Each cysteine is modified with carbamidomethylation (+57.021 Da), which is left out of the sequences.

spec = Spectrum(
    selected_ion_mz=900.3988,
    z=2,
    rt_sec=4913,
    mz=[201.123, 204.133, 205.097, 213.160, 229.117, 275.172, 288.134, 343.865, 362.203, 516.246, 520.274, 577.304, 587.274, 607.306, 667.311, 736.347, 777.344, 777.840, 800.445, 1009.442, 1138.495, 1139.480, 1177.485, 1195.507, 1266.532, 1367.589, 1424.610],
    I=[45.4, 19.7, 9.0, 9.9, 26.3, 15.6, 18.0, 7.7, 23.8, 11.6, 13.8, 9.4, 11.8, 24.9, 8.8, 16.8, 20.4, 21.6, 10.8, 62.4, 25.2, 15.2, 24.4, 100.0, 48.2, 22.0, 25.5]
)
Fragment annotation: 201.123 is a2, 204.133 is y2, 205.097 is internal-FG, 229.117 is b2, 275.172 is y3, 362.203 is y4, 516.246 is b5-H2O, 520.274 is y6, 587.274 is b6-H2O, 607.306 is y7, 736.347 is y8, 777.344 is y17-H2O++, 777.840 is y17-NH3++, 1009.442 is y11, 1138.495 is y12, 1177.485 is y13-H2O, 1195.507 is y13, 1266.532 is y14, 1367.589 is y15, 1424.610 is y16
Likeliest peptide: DIFGTAGEGSEESSASAGK [0.99]
Modified residues: none
Calculated monoisotopic mass: 1798.7857 Da
Error: -1.5 ppm
From protein: CRISPR type III-associated protein domain-containing protein (aq_385, O66706)
Residues: 94-112
Precursor neutral mass: 1798.783 Da
Termini: one end was not made by the enzyme
Order taken from the database: D1-I2, G9-E11, S14-A15, G18-K19

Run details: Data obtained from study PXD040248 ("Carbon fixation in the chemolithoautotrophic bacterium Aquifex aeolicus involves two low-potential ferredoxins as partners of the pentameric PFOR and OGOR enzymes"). Origin (species): Aquifex aeolicus. Experimental condition: strain: VF5; material: cells; medium: SME mineral medium with thiosulfate under H2/CO2; time: late exponential phase; extract: total protein extract (5% SDS), S-Trap digestion. Digestion protease: trypsin. MS/MS on Q Exactive, fragmentation by HCD.